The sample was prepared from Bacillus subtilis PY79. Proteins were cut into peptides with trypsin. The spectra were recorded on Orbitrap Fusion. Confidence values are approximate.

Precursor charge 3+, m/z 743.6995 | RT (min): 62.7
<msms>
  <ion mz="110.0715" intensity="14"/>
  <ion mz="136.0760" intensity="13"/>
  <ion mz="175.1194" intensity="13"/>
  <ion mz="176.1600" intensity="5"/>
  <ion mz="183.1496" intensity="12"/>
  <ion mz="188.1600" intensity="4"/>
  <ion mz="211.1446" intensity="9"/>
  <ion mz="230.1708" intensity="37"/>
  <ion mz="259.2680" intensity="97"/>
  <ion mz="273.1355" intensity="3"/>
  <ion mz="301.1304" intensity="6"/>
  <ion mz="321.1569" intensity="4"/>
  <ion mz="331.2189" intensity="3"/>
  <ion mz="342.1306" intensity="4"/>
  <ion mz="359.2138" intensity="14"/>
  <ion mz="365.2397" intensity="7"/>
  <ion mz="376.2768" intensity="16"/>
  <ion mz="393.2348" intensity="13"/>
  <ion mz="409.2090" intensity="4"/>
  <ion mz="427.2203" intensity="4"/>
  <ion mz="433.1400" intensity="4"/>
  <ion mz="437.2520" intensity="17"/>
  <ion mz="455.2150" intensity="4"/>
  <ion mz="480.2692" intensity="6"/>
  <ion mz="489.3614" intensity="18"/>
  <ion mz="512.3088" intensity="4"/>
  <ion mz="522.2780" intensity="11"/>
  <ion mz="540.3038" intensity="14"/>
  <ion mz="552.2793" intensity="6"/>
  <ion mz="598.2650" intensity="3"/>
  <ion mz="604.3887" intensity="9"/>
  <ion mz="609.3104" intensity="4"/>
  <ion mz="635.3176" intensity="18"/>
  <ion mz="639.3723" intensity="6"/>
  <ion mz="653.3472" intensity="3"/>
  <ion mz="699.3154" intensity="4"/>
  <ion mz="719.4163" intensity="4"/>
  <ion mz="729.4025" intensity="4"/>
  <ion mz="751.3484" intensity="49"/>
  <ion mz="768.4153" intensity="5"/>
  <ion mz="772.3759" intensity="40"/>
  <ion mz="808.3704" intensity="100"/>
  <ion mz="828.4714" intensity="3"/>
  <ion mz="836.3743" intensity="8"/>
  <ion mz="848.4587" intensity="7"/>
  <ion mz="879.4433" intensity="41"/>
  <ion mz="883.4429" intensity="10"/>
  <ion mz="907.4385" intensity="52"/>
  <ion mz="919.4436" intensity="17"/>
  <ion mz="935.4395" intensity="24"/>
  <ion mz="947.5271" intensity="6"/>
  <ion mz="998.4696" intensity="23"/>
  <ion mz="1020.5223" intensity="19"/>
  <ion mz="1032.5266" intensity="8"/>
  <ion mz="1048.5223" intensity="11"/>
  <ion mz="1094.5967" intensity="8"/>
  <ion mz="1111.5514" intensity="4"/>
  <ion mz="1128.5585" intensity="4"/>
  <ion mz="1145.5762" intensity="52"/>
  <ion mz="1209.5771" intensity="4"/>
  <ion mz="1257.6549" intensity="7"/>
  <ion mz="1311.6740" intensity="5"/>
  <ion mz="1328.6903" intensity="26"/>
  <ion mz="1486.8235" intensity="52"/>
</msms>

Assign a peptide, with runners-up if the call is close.
[TMT6plex]-EYNDGVLPLYHM[Oxidation]DVYR
Match probability: 99%
Not ruled out: nothing close

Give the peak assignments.
- b5, 808.37
- b6, 907.44
- y9-CH4SO, 1145.58
- b4, 751.35
- a6, 879.44
- y6-CH4SO, 772.38
- intact tag, 230.17
- y7-CH4SO, 935.44
- b7, 1020.52
- y5-CH4SO, 635.32
- y3, 437.25
- b1, 359.21
- Imm-H, 110.07
- y1, 175.12
- Imm-Y, 136.08
- y8-CH4SO, 1048.52
- b2, 522.28
- y6, 836.37
- y4, 552.28
- y9, 1209.58
- y5, 699.32
- y2-NH3, 321.16
- a1, 331.22

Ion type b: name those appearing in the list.
b1, b2, b4, b5, b6 and b7.